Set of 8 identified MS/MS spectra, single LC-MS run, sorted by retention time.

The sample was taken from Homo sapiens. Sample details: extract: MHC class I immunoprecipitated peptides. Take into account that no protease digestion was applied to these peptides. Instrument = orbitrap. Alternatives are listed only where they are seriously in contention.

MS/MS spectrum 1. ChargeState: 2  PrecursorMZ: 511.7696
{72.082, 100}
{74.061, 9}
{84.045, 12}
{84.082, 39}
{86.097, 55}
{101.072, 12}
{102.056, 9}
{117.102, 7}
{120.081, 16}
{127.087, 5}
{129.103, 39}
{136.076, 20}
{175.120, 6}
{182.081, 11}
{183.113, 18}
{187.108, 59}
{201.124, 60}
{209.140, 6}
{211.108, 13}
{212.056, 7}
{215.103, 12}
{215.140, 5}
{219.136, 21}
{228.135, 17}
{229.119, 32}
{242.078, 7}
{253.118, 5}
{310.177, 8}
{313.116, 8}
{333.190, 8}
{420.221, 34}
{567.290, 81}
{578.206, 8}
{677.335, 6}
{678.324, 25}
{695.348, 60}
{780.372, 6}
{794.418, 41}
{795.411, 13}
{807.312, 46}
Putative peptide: EVVQFSASR
Reliability: secure, 99%
Cleavages seen: 6 of 8 | Protein match: Rho family-interacting cell polarization regulator 1 (RIPOR1, Q6ZS17) | Taxon: Homo sapiens
Fragment assignments:
{72.082, 100} "immonium V"
{74.061, 9} "n/a"
{84.045, 12} "immonium E-H2O"
{84.082, 39} "n/a"
{86.097, 55} "n/a"
{101.072, 12} "immonium Q"
{102.056, 9} "a1"
{117.102, 7} "n/a"
{120.081, 16} "immonium F"
{127.087, 5} "n/a"
{129.103, 39} "n/a"
{136.076, 20} "n/a"
{175.120, 6} "y1"
{182.081, 11} "n/a"
{183.113, 18} "n/a"
{187.108, 59} "n/a"
{201.124, 60} "a2"
{209.140, 6} "n/a"
{211.108, 13} "b2-H2O"
{212.056, 7} "n/a"
{215.103, 12} "n/a"
{215.140, 5} "n/a"
{219.136, 21} "n/a"
{228.135, 17} "internal VQ"
{229.119, 32} "b2"
{242.078, 7} "n/a"
{253.118, 5} "n/a"
{310.177, 8} "b3-H2O"
{313.116, 8} "n/a"
{333.190, 8} "y3"
{420.221, 34} "y4"
{567.290, 81} "y5"
{578.206, 8} "n/a"
{677.335, 6} "y6-H2O"
{678.324, 25} "y6-NH3"
{695.348, 60} "y6"
{780.372, 6} "n/a"
{794.418, 41} "y7"
{795.411, 13} "n/a"
{807.312, 46} "n/a"

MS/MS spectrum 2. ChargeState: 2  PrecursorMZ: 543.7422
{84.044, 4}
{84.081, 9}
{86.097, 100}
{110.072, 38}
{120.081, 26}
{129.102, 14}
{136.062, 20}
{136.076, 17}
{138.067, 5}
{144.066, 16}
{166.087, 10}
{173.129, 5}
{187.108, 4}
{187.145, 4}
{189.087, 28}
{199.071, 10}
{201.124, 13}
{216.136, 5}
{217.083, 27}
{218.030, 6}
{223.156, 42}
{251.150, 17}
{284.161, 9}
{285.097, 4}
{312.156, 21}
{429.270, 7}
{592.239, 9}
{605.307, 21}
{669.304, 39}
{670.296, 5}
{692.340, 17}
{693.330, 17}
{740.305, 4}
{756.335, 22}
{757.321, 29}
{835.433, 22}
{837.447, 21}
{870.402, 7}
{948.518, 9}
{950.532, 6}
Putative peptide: DTISKM[+15.9949]NDF
Reliability: secure, 99%
Cleavages seen: 5 of 8 | Protein match: Gamma-interferon-inducible protein 16 (IFI16, Q16666) | Taxon: Homo sapiens
Fragment assignments:
{84.044, 4} "n/a"
{84.081, 9} "immonium K-NH3"
{86.097, 100} "immonium L/I"
{110.072, 38} "n/a"
{120.081, 26} "immonium F"
{129.102, 14} "n/a"
{136.062, 20} "n/a"
{136.076, 17} "n/a"
{138.067, 5} "n/a"
{144.066, 16} "n/a"
{166.087, 10} "y1"
{173.129, 5} "internal IS-CO"
{187.108, 4} "n/a"
{187.145, 4} "n/a"
{189.087, 28} "a2"
{199.071, 10} "b2-H2O"
{201.124, 13} "internal IS"
{216.136, 5} "internal SK"
{217.083, 27} "b2"
{218.030, 6} "n/a"
{223.156, 42} "n/a"
{251.150, 17} "n/a"
{284.161, 9} "n/a"
{285.097, 4} "n/a"
{312.156, 21} "b3-H2O"
{429.270, 7} "n/a"
{592.239, 9} "n/a"
{605.307, 21} "n/a"
{669.304, 39} "n/a"
{670.296, 5} "y5"
{692.340, 17} "b6"
{693.330, 17} "n/a"
{740.305, 4} "y6-NH3"
{756.335, 22} "n/a"
{757.321, 29} "y6"
{835.433, 22} "n/a"
{837.447, 21} "n/a"
{870.402, 7} "y7"
{948.518, 9} "n/a"
{950.532, 6} "n/a"

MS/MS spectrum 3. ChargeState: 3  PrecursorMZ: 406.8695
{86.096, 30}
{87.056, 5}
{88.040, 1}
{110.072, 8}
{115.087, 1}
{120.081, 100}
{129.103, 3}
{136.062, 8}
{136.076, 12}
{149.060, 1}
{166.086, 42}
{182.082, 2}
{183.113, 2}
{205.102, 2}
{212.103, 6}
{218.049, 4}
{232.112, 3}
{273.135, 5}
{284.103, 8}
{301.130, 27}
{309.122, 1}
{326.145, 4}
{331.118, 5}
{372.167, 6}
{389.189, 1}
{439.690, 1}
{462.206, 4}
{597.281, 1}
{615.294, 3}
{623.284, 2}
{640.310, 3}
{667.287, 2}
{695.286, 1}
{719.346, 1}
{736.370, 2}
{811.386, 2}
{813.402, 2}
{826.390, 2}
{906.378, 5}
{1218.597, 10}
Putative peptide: YHAKDPNNLF
Reliability: secure, 99%
Cleavages seen: 6 of 9 | Protein match: 26S proteasome non-ATPase regulatory subunit 2 (PSMD2, Q13200) | Taxon: Homo sapiens
Fragment assignments:
{86.096, 30} "immonium L/I"
{87.056, 5} "immonium N"
{88.040, 1} "immonium D"
{110.072, 8} "immonium H"
{115.087, 1} "n/a"
{120.081, 100} "immonium F"
{129.103, 3} "n/a"
{136.062, 8} "n/a"
{136.076, 12} "immonium Y"
{149.060, 1} "n/a"
{166.086, 42} "y1"
{182.082, 2} "n/a"
{183.113, 2} "n/a"
{205.102, 2} "n/a"
{212.103, 6} "internal PN"
{218.049, 4} "n/a"
{232.112, 3} "n/a"
{273.135, 5} "a2"
{284.103, 8} "n/a"
{301.130, 27} "b2"
{309.122, 1} "n/a"
{326.145, 4} "internal PNN"
{331.118, 5} "n/a"
{372.167, 6} "b3"
{389.189, 1} "n/a"
{439.690, 1} "n/a"
{462.206, 4} "b8-NH3 2+"
{597.281, 1} "b5-H2O"
{615.294, 3} "b5"
{623.284, 2} "n/a"
{640.310, 3} "n/a"
{667.287, 2} "n/a"
{695.286, 1} "n/a"
{719.346, 1} "y6"
{736.370, 2} "n/a"
{811.386, 2} "n/a"
{813.402, 2} "n/a"
{826.390, 2} "b7"
{906.378, 5} "n/a"
{1218.597, 10} "p"

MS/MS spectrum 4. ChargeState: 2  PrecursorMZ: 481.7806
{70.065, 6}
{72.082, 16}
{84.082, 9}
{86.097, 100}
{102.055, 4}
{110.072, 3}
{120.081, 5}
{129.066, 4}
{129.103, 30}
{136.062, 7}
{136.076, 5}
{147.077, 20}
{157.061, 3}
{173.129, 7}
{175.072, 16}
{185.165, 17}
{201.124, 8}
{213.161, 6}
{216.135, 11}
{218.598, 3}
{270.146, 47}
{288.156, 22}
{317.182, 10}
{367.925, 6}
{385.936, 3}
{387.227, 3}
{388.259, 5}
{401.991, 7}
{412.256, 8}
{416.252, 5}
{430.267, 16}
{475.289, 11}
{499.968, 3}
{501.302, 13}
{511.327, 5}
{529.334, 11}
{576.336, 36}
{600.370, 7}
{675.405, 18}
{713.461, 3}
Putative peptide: SSLVTSKLAG
Reliability: secure, 99%
Cleavages seen: 6 of 9 | Protein match: Alpha-endosulfine (ENSA, O43768) | Taxon: Homo sapiens
Fragment assignments:
{70.065, 6} "n/a"
{72.082, 16} "immonium V"
{84.082, 9} "immonium K-NH3"
{86.097, 100} "immonium L/I"
{102.055, 4} "n/a"
{110.072, 3} "n/a"
{120.081, 5} "n/a"
{129.066, 4} "y2-H2O"
{129.103, 30} "n/a"
{136.062, 7} "n/a"
{136.076, 5} "n/a"
{147.077, 20} "y2"
{157.061, 3} "b2-H2O"
{173.129, 7} "internal SL-CO"
{175.072, 16} "b2"
{185.165, 17} "internal LV-CO"
{201.124, 8} "internal SL"
{213.161, 6} "internal LV"
{216.135, 11} "internal SK"
{218.598, 3} "n/a"
{270.146, 47} "b3-H2O"
{288.156, 22} "b3"
{317.182, 10} "internal TSK"
{367.925, 6} "n/a"
{385.936, 3} "n/a"
{387.227, 3} "b4"
{388.259, 5} "y4"
{401.991, 7} "n/a"
{412.256, 8} "n/a"
{416.252, 5} "internal VTSK"
{430.267, 16} "internal TSKL"
{475.289, 11} "y5"
{499.968, 3} "n/a"
{501.302, 13} "n/a"
{511.327, 5} "n/a"
{529.334, 11} "n/a"
{576.336, 36} "y6"
{600.370, 7} "n/a"
{675.405, 18} "y7"
{713.461, 3} "n/a"

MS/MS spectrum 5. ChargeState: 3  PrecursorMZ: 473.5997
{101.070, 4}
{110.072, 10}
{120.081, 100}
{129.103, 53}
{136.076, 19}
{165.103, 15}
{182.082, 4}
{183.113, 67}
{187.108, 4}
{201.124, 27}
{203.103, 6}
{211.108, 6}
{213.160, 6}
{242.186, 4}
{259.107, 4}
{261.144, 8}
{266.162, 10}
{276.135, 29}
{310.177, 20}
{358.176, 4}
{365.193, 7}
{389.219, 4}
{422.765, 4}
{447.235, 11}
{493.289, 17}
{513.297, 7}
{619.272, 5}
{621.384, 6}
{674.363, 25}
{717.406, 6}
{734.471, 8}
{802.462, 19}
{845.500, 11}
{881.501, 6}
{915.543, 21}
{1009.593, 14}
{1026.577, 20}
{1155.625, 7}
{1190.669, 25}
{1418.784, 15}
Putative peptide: EVFQLKGGIHKY
Reliability: secure, 99%
Cleavages seen: 6 of 11 | Protein match: Thiosulfate sulfurtransferase/rhodanese-like domain-containing protein 2 (TSTD2, Q5T7W7) | Taxon: Homo sapiens
Fragment assignments:
{101.070, 4} "immonium Q"
{110.072, 10} "immonium H"
{120.081, 100} "immonium F"
{129.103, 53} "n/a"
{136.076, 19} "immonium Y"
{165.103, 15} "n/a"
{182.082, 4} "y1"
{183.113, 67} "n/a"
{187.108, 4} "n/a"
{201.124, 27} "a2"
{203.103, 6} "n/a"
{211.108, 6} "b2-H2O"
{213.160, 6} "n/a"
{242.186, 4} "internal LK"
{259.107, 4} "n/a"
{261.144, 8} "n/a"
{266.162, 10} "internal HK"
{276.135, 29} "internal FQ"
{310.177, 20} "y2"
{358.176, 4} "b3-H2O"
{365.193, 7} "internal GGIH"
{389.219, 4} "internal FQL"
{422.765, 4} "n/a"
{447.235, 11} "y3"
{493.289, 17} "n/a"
{513.297, 7} "n/a"
{619.272, 5} "n/a"
{621.384, 6} "n/a"
{674.363, 25} "y6"
{717.406, 6} "n/a"
{734.471, 8} "n/a"
{802.462, 19} "n/a"
{845.500, 11} "n/a"
{881.501, 6} "n/a"
{915.543, 21} "y8"
{1009.593, 14} "n/a"
{1026.577, 20} "y9-NH3"
{1155.625, 7} "n/a"
{1190.669, 25} "y10"
{1418.784, 15} "p"

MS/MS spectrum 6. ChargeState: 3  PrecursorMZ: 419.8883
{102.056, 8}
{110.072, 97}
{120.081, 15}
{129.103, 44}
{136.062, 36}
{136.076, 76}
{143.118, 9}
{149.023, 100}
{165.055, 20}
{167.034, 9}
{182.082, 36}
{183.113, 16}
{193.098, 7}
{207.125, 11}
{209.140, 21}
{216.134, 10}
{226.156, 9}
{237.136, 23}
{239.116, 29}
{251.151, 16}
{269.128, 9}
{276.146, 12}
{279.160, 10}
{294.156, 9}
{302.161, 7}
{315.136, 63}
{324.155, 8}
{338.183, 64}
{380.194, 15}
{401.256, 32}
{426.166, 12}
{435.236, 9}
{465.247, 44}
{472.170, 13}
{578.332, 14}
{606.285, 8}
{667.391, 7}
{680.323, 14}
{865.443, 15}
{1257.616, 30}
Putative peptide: HVIDLPKSEGY
Reliability: probable, 90%
Cleavages seen: 4 of 10 | Protein match: Nuclear receptor ROR-beta (RORB, Q92753) | Taxon: Homo sapiens
Fragment assignments:
{102.056, 8} "immonium E"
{110.072, 97} "immonium H"
{120.081, 15} "n/a"
{129.103, 44} "n/a"
{136.062, 36} "n/a"
{136.076, 76} "immonium Y"
{143.118, 9} "n/a"
{149.023, 100} "n/a"
{165.055, 20} "n/a"
{167.034, 9} "n/a"
{182.082, 36} "y1"
{183.113, 16} "n/a"
{193.098, 7} "n/a"
{207.125, 11} "n/a"
{209.140, 21} "a2"
{216.134, 10} "n/a"
{226.156, 9} "n/a"
{237.136, 23} "b2"
{239.116, 29} "n/a"
{251.151, 16} "n/a"
{269.128, 9} "n/a"
{276.146, 12} "n/a"
{279.160, 10} "n/a"
{294.156, 9} "n/a"
{302.161, 7} "n/a"
{315.136, 63} "n/a"
{324.155, 8} "n/a"
{338.183, 64} "n/a"
{380.194, 15} "n/a"
{401.256, 32} "n/a"
{426.166, 12} "n/a"
{435.236, 9} "n/a"
{465.247, 44} "b4"
{472.170, 13} "n/a"
{578.332, 14} "b5"
{606.285, 8} "n/a"
{667.391, 7} "n/a"
{680.323, 14} "y6"
{865.443, 15} "n/a"
{1257.616, 30} "n/a"

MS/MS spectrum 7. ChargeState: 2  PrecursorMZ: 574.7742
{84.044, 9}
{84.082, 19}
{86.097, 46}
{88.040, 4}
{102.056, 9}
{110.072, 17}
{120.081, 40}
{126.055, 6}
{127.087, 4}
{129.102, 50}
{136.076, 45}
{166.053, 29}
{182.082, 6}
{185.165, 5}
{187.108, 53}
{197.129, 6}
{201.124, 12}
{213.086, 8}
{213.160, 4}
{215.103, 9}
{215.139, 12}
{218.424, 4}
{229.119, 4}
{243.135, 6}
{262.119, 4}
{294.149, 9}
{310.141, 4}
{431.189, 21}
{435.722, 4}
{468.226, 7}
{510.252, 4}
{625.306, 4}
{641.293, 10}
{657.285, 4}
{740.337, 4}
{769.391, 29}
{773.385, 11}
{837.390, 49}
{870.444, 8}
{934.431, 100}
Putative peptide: DVPPDSLMKM[+15.9949]
Reliability: probable, 95%
Cleavages seen: 6 of 9 | Protein match: Erbin (ERBIN, Q96RT1) | Taxon: Homo sapiens
Fragment assignments:
{84.044, 9} "n/a"
{84.082, 19} "immonium K-NH3"
{86.097, 46} "immonium L/I"
{88.040, 4} "a1"
{102.056, 9} "y1-CH4SO"
{110.072, 17} "n/a"
{120.081, 40} "n/a"
{126.055, 6} "n/a"
{127.087, 4} "n/a"
{129.102, 50} "n/a"
{136.076, 45} "n/a"
{166.053, 29} "y1"
{182.082, 6} "n/a"
{185.165, 5} "n/a"
{187.108, 53} "a2"
{197.129, 6} "internal VP"
{201.124, 12} "internal SL"
{213.086, 8} "internal PD"
{213.160, 4} "n/a"
{215.103, 9} "b2"
{215.139, 12} "n/a"
{218.424, 4} "n/a"
{229.119, 4} "n/a"
{243.135, 6} "n/a"
{262.119, 4} "n/a"
{294.149, 9} "y2"
{310.141, 4} "internal PPD"
{431.189, 21} "n/a"
{435.722, 4} "n/a"
{468.226, 7} "n/a"
{510.252, 4} "n/a"
{625.306, 4} "y5"
{641.293, 10} "internal PPDSLM"
{657.285, 4} "n/a"
{740.337, 4} "y6"
{769.391, 29} "n/a"
{773.385, 11} "y7-CH4SO"
{837.390, 49} "y7"
{870.444, 8} "y8-CH4SO"
{934.431, 100} "y8"

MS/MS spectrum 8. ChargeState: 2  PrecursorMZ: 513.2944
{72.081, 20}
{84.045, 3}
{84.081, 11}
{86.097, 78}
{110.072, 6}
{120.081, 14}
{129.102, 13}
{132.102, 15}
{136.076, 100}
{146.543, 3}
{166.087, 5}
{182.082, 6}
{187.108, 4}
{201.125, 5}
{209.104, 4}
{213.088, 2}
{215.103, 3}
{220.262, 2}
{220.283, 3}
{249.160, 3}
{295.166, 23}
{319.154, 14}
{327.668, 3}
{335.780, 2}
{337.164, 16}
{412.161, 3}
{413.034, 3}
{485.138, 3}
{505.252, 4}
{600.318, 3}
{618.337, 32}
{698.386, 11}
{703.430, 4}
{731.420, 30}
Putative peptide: HAQPALLYL
Reliability: secure, 99%
Cleavages seen: 6 of 8 | Protein match: Signal peptide peptidase (HM13, Q8TCT9) | Taxon: Homo sapiens
Fragment assignments:
{72.081, 20} "n/a"
{84.045, 3} "immonium Q-NH3"
{84.081, 11} "n/a"
{86.097, 78} "immonium L/I"
{110.072, 6} "immonium H"
{120.081, 14} "n/a"
{129.102, 13} "n/a"
{132.102, 15} "y1"
{136.076, 100} "immonium Y"
{146.543, 3} "n/a"
{166.087, 5} "n/a"
{182.082, 6} "n/a"
{187.108, 4} "n/a"
{201.125, 5} "n/a"
{209.104, 4} "b2"
{213.088, 2} "n/a"
{215.103, 3} "n/a"
{220.262, 2} "n/a"
{220.283, 3} "n/a"
{249.160, 3} "n/a"
{295.166, 23} "y2"
{319.154, 14} "b3-H2O"
{327.668, 3} "n/a"
{335.780, 2} "n/a"
{337.164, 16} "b3"
{412.161, 3} "n/a"
{413.034, 3} "n/a"
{485.138, 3} "n/a"
{505.252, 4} "b5"
{600.318, 3} "n/a"
{618.337, 32} "b6"
{698.386, 11} "n/a"
{703.430, 4} "a7"
{731.420, 30} "b7"